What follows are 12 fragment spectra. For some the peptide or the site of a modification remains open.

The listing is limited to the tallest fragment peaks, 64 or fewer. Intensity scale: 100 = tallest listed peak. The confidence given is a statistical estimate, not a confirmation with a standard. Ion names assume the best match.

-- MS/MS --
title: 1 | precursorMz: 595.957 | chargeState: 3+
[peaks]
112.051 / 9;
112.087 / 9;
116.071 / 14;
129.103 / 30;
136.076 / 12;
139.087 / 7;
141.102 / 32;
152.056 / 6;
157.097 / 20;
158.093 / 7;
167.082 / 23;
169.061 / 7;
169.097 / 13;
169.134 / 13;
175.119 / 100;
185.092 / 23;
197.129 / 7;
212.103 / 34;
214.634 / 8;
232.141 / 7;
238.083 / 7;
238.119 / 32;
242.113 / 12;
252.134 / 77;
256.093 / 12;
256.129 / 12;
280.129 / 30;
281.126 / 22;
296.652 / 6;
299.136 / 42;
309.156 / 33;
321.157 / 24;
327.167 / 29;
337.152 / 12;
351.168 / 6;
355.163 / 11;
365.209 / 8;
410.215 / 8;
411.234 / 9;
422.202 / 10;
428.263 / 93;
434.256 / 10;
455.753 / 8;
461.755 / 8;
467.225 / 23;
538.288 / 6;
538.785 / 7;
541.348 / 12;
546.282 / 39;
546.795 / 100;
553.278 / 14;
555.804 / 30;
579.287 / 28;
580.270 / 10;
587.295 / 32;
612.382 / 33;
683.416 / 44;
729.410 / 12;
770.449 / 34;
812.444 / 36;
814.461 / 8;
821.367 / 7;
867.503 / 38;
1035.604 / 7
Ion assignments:
| m/z | ion |
|---|---|
| 175.12 | y(1)+ +R |
| 232.14 | y(2)+ +G |
| 428.26 | y(4)+ +PV |
| 214.63 | y(4)++ |
| 541.35 | y(5)+ +L |
| 612.38 | y(6)+ +A |
| 683.42 | y(7)+ +A |
| 770.45 | y(8)+ +S |
| 867.50 | y(9)+ +P |
| 434.26 | y(9)++ |
| 1035.60 | y(11)+ +PA |
| 158.09 | y(1)-NH3+ |
| 411.23 | y(4)-NH3+ |
| 169.06 | b(2)-H2O+ |
| 256.09 | b(3)-H2O+ |
| 355.16 | b(4)-H2O+ |
| 821.37 | b(9)-H3PO4+ |
| 238.12 | int APS-H2O |
| 256.13 | int APS |
| 327.17 | int APSA |
| 112.09 | imm R-NH3 |
Top hit: EGSVPNS[+79.9663]PAPSAALPVGR
Estimated confidence: fair, 75%
Alternatives: EGS[+79.9663]VPNSPAPSAALPVGR - speculative, 20%
Too few site-determining ions to place the modification firmly.

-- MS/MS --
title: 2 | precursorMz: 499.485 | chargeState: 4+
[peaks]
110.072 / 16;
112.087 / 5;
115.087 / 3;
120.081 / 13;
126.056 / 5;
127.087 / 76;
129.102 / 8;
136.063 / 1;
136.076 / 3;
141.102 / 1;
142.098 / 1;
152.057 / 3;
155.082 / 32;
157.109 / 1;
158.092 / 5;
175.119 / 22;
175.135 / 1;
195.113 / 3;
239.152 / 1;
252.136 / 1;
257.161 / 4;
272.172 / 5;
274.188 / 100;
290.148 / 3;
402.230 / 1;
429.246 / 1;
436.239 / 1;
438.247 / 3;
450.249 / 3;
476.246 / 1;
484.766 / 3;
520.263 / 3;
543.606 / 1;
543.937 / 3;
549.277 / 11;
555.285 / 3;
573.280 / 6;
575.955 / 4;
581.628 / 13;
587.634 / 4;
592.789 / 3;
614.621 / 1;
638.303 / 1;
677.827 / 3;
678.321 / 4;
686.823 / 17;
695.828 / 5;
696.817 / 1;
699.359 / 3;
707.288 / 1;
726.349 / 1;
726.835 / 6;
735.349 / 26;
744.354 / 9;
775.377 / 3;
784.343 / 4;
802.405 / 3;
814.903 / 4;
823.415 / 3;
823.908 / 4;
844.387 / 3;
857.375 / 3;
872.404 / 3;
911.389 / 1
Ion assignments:
| m/z | ion |
|---|---|
| 175.12 | y(1)+ +R |
| 274.19 | y(2)+ +V |
| 195.11 | y(3)++ +D |
| 775.38 | y(6)+ +QEE |
| 872.40 | y(14)++ |
| 155.08 | b(2)+ +GP |
| 252.14 | b(3)+ +P |
| 157.11 | y(1)-H2O+ |
| 158.09 | y(1)-NH3+ |
| 257.16 | y(2)-NH3+ |
| 844.39 | y(7)-H3PO4+ |
| 592.79 | y(10)-H3PO4++ |
| 823.42 | y(14)-H3PO4++ |
| 127.09 | a(2)+ |
| 110.07 | imm H |
| 112.09 | imm R-NH3 |
| 823.91 | y(14)-H3PO4++ iso1 |
Top hit: GPPPAHRPSRS[+79.9663]QEEDVR
Estimated confidence: fair, 70%
Alternatives: GPPPAHRPS[+79.9663]RSQEEDVR - speculative, 30%
Too few site-determining ions to place the modification firmly.

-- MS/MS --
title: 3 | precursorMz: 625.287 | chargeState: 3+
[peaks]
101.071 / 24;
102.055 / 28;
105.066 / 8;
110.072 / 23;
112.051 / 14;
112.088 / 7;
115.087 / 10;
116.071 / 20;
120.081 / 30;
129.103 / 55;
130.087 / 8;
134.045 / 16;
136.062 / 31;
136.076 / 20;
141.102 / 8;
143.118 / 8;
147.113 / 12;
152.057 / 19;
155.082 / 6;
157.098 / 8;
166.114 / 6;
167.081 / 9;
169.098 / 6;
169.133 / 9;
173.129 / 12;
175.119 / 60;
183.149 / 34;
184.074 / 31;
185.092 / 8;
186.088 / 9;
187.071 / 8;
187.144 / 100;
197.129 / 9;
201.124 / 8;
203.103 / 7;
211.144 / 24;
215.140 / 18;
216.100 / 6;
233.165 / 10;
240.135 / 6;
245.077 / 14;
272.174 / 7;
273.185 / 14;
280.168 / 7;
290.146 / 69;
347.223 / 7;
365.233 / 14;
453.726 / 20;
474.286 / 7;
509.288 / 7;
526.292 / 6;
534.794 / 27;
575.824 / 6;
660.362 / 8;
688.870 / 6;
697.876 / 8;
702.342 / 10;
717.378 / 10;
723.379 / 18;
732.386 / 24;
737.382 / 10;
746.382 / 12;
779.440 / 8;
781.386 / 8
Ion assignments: none
Top hit: no confident match

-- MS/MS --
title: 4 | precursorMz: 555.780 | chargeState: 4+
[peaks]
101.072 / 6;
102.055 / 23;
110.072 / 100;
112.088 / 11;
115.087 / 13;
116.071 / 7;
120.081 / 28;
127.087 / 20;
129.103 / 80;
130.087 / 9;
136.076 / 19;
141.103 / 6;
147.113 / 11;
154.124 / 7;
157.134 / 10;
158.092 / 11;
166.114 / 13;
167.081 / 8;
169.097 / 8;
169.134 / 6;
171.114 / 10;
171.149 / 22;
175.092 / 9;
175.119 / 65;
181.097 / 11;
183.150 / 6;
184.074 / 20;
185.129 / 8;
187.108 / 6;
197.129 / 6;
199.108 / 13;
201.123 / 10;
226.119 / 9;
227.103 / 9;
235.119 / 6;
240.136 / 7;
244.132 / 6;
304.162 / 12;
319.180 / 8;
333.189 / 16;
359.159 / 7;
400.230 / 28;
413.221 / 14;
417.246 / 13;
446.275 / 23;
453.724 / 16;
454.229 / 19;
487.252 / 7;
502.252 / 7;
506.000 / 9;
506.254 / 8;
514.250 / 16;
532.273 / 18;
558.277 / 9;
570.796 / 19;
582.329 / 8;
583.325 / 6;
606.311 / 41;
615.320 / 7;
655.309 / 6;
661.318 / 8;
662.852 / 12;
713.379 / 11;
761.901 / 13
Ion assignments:
| m/z | ion |
|---|---|
| 175.12 | y(1)+ +R |
| 400.23 | y(4)+ +PAG |
| 655.31 | y(12)++ |
| 244.13 | b(2)+ +KD |
| 359.16 | b(3)+ +D |
| 487.25 | b(4)+ +K |
| 158.09 | y(1)-NH3+ |
| 413.22 | y(8)-H3PO4++ |
| 514.25 | y(10)-H3PO4++ |
| 570.80 | y(11)-H3PO4++ |
| 606.31 | y(12)-H3PO4++ |
| 662.85 | y(13)-H3PO4++ |
| 713.38 | y(14)-H3PO4++ |
| 761.90 | y(15)-H3PO4++ |
| 226.12 | b(2)-H2O+ |
| 227.10 | b(2)-NH3+ |
| 235.12 | b(4)-H2O++ |
| 582.33 | b(5)-H2O+ |
| 583.33 | b(5)-NH3+ |
| 102.06 | imm E |
| 112.09 | imm R-NH3 |
Top hit: KDDKIPTIAISDREAS[+79.9663]PAGR
Estimated confidence: good, 95%
Alternatives: none in contention
Bonds covered: 6 of 19

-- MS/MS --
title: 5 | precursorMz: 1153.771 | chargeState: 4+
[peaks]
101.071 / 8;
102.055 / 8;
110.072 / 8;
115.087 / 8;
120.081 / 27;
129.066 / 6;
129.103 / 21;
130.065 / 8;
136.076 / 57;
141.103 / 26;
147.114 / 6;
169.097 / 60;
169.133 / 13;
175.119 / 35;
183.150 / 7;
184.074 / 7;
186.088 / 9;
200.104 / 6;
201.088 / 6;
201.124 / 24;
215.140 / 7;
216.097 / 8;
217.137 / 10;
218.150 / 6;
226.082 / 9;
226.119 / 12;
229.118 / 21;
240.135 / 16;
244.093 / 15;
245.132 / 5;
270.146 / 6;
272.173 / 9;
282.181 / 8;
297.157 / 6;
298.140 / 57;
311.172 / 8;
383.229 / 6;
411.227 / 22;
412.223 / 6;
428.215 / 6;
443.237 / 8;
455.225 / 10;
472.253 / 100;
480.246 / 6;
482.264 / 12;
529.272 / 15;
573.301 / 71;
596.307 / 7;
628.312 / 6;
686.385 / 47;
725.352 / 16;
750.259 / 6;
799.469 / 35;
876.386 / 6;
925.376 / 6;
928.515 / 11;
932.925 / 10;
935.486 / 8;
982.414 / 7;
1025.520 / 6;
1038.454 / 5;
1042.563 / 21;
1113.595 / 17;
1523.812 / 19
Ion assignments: none
Top hit: unassigned

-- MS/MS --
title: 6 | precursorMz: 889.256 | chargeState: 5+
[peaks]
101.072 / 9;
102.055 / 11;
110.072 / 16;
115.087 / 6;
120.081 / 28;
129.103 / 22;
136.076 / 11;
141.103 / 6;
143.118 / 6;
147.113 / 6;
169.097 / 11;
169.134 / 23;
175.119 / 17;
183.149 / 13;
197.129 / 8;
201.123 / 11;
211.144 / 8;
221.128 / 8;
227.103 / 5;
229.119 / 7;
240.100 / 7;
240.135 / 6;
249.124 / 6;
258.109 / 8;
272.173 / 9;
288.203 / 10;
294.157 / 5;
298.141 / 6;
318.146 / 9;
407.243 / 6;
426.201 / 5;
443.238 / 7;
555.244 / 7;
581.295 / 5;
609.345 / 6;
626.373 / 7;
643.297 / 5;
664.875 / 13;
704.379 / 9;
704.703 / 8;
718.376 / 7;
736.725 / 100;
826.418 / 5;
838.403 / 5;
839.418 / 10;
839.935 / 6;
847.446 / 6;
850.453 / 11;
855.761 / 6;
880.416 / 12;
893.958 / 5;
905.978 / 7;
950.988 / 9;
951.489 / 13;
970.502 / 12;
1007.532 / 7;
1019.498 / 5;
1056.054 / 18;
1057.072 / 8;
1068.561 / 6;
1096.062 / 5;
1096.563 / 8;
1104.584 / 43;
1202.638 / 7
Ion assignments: none
Top hit: no confident match

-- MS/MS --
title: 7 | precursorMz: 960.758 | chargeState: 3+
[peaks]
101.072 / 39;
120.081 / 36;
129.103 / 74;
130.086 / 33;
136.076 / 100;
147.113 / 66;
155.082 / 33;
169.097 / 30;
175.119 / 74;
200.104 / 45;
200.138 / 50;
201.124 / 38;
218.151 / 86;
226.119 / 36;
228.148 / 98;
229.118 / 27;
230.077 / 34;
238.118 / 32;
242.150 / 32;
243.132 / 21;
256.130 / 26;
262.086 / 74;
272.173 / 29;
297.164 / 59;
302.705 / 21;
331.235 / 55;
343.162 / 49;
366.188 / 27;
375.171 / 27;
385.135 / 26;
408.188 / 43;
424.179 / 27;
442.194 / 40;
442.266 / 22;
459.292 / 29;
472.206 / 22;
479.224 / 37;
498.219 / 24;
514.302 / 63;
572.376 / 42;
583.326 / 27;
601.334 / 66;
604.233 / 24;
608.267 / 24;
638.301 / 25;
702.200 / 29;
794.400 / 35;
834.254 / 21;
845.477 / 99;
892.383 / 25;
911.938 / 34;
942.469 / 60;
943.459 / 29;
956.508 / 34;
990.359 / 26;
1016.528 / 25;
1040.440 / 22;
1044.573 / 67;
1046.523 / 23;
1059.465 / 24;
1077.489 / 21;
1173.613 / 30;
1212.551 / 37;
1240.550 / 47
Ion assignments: none
Top hit: not identified

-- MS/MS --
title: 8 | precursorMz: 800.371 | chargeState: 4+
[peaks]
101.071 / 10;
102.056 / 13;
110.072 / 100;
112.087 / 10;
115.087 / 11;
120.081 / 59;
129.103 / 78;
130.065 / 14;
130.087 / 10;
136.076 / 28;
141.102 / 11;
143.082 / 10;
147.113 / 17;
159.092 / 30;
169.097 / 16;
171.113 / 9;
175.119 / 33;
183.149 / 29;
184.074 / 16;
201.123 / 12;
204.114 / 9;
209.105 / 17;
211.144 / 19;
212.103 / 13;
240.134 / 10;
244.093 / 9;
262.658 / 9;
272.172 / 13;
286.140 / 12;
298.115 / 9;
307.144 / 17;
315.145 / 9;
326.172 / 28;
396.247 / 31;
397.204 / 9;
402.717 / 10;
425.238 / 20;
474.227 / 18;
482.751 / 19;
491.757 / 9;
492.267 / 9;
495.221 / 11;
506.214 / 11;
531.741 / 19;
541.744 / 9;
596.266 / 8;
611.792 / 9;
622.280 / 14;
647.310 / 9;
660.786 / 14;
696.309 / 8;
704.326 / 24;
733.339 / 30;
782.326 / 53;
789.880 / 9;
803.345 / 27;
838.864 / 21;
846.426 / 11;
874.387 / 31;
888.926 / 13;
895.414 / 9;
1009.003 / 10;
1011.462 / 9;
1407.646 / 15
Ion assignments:
| m/z | ion |
|---|---|
| 147.11 | y(1)+ +K |
| 307.14 | y(2)+ +C[+57.0215] |
| 495.22 | y(4)+ +ST |
| 803.35 | y(8)+ |
| 874.39 | y(9)+ +A |
| 1011.46 | y(10)+ +H |
| 541.74 | y(11)++ +A |
| 1407.65 | y(14)+ +PLD |
| 704.33 | y(14)++ |
| 622.28 | b(4)+ |
| 474.23 | b(7)++ +PID |
| 531.74 | b(8)++ +D |
| 596.27 | b(9)++ +E |
| 660.79 | b(10)++ +E |
| 696.31 | b(11)++ +A |
| 782.33 | b(13)++ +GD |
| 838.86 | b(14)++ +I |
| 895.41 | b(15)++ +I |
| 129.10 | y(1)-H2O+ |
| 130.09 | y(1)-NH3+ |
| 396.25 | b(3)-H3PO4+ |
| 262.66 | b(4)-H3PO4++ |
| 425.24 | b(7)-H3PO4++ |
| 482.75 | b(8)-H3PO4++ |
| 611.79 | b(10)-H3PO4++ |
| 647.31 | b(11)-H3PO4++ |
| 733.34 | b(13)-H3PO4++ |
| 789.88 | b(14)-H3PO4++ |
| 846.43 | b(15)-H3PO4++ |
| 1009.00 | b(18)-H3PO4++ |
| 183.15 | int PI-CO |
| 209.11 | int AH |
| 211.14 | int PI |
| 244.09 | int AGD |
| 286.14 | int GDI |
| 326.17 | int PID |
| 397.20 | int PLDA |
| 101.07 | imm Q |
| 102.06 | imm E |
| 110.07 | imm H |
| 112.09 | imm R-NH3 |
Top hit: RRT[+79.9663]QPIDDEEAGDIIPLDAHAGGGHSTC[+57.0215]K isolated at M+2
Estimated confidence: firm, 99%
Alternatives: none in contention
Bonds covered: 16 of 28

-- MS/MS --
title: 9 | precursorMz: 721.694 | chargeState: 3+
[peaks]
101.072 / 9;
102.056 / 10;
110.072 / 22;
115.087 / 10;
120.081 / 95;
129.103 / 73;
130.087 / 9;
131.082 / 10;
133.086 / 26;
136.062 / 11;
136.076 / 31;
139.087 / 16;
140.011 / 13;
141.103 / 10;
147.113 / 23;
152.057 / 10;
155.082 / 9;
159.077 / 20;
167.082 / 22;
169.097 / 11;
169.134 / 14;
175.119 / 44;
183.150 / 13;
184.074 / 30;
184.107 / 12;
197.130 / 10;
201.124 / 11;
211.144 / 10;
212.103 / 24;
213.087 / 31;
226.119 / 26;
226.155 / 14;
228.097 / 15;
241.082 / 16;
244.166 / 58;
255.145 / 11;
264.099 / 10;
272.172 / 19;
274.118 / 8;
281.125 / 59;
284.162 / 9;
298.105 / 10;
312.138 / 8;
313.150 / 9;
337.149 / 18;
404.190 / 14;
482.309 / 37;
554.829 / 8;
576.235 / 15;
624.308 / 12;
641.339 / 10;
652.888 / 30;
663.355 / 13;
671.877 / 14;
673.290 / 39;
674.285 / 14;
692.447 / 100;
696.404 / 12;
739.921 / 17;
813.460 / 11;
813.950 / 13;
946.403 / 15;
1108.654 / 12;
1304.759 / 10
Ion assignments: none
Top hit: no reliable match

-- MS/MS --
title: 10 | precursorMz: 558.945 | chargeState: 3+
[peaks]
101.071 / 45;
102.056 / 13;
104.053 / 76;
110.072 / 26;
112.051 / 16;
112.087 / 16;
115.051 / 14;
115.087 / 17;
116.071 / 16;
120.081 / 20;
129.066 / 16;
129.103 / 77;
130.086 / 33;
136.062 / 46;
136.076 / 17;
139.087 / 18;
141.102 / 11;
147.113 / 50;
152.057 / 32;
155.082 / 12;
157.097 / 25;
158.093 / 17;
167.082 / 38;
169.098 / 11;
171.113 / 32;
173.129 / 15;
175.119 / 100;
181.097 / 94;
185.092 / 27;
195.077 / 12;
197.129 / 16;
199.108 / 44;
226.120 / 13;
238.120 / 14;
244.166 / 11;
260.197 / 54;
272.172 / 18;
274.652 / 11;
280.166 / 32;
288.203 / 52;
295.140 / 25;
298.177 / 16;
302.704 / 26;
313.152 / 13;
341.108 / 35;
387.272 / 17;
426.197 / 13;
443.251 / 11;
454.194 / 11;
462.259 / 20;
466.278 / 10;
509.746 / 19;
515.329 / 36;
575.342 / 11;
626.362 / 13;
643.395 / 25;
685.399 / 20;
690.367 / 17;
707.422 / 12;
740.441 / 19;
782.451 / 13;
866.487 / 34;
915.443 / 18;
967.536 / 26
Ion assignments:
| m/z | ion |
|---|---|
| 175.12 | y(1)+ +R |
| 288.20 | y(2)+ +I |
| 387.27 | y(3)+ +V |
| 515.33 | y(4)+ +Q |
| 643.40 | y(5)+ +Q |
| 740.44 | y(6)+ +P |
| 199.11 | b(2)+ +PT |
| 298.18 | b(3)+ +V |
| 158.09 | y(1)-NH3+ |
| 626.36 | y(5)-NH3+ |
| 866.49 | y(8)-H3PO4+ |
| 967.54 | y(9)-H3PO4+ |
| 181.10 | b(2)-H2O+ |
| 280.17 | b(3)-H2O+ |
| 171.11 | a(2)+ |
| 295.14 | int PSQ-H2O |
| 313.15 | int PSQ |
| 101.07 | imm Q |
| 112.09 | imm R-NH3 |
Top hit: PTVPSQTGS[+79.9663]PQQVIR
Estimated confidence: good, 95%
Alternatives: none in contention
Bonds covered: 8 of 14

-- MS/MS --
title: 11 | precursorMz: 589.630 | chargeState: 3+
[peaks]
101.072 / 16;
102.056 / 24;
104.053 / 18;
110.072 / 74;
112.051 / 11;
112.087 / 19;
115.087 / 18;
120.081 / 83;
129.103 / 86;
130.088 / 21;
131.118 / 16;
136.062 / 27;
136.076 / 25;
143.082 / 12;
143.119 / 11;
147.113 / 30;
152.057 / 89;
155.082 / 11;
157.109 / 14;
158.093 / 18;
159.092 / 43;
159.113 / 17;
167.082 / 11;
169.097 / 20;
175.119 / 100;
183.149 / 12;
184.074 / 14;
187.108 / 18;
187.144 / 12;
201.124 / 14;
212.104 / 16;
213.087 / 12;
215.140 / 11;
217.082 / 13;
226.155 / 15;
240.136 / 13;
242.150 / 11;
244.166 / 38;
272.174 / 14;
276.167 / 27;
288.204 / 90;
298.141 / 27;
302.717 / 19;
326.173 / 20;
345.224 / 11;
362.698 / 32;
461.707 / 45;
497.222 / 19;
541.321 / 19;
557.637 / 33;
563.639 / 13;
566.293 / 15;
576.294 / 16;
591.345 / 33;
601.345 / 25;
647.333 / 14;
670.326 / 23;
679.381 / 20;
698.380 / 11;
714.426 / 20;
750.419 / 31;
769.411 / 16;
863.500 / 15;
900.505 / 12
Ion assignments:
| m/z | ion |
|---|---|
| 175.12 | y(1)+ +R |
| 288.20 | y(2)+ +I |
| 345.22 | y(3)+ +G |
| 601.35 | y(5)+ +QQ |
| 714.43 | y(6)+ +I |
| 900.51 | y(7)+ +W |
| 157.11 | y(1)-H2O+ |
| 158.09 | y(1)-NH3+ |
| 670.33 | b(6)-H3PO4+ |
| 101.07 | imm Q |
| 112.09 | imm R-NH3 |
| 136.08 | imm Y |
| 159.09 | imm W |
Top hit: S[+79.9663]SRPPYVWIQQGIR
Estimated confidence: tentative, 50%
Alternatives: SS[+79.9663]RPPYVWIQQGIR - tentative, 50%
Too few site-determining ions to place the modification firmly.

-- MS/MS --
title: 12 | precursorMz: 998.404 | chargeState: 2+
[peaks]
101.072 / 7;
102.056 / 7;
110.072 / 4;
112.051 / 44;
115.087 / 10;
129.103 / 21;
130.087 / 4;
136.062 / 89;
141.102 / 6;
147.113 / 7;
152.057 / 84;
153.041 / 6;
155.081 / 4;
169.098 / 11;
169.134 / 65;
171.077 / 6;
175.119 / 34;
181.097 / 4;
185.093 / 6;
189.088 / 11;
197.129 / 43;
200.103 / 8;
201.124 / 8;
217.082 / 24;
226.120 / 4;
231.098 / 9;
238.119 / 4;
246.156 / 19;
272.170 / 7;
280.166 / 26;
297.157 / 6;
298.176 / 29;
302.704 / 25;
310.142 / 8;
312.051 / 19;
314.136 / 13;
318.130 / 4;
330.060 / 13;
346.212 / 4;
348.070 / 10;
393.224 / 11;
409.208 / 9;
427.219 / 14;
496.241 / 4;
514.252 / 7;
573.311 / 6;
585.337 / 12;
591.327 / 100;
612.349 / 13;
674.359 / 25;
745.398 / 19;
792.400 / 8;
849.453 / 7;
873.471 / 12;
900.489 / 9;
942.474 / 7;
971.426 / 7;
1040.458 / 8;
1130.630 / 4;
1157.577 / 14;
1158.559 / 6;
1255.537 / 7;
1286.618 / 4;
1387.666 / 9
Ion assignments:
| m/z | ion |
|---|---|
| 175.12 | y(1)+ +R |
| 246.16 | y(2)+ +A |
| 393.22 | y(3)+ +F |
| 591.33 | y(5)+ +PT |
| 971.43 | y(9)+ |
| 217.08 | b(2)+ +SE |
| 314.14 | b(3)+ +P |
| 514.25 | b(5)+ +VT |
| 573.31 | y(5)-H2O+ |
| 674.36 | y(6)-H3PO4+ |
| 745.40 | y(7)-H3PO4+ |
| 1040.46 | y(10)-H2O+ |
| 1255.54 | y(12)-H3PO4+ |
| 496.24 | b(5)-H2O+ |
| 189.09 | a(2)+ |
| 200.10 | int GAA |
| 280.17 | int PVT-H2O |
| 298.18 | int PVT |
| 427.22 | int EPVT |
| 101.07 | imm Q |
| 102.06 | imm E |
Top hit: SEPVTES[+79.9663]QSGAAT[+79.9663]PTFAR
Estimated confidence: tentative, 60%
Alternatives: SEPVTESQS[+79.9663]GAAT[+79.9663]PTFAR - speculative, 35%
Too few site-determining ions to place the modification firmly.

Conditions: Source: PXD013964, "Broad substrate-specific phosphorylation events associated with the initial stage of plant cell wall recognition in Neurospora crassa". The sample derives from Neurospora crassa. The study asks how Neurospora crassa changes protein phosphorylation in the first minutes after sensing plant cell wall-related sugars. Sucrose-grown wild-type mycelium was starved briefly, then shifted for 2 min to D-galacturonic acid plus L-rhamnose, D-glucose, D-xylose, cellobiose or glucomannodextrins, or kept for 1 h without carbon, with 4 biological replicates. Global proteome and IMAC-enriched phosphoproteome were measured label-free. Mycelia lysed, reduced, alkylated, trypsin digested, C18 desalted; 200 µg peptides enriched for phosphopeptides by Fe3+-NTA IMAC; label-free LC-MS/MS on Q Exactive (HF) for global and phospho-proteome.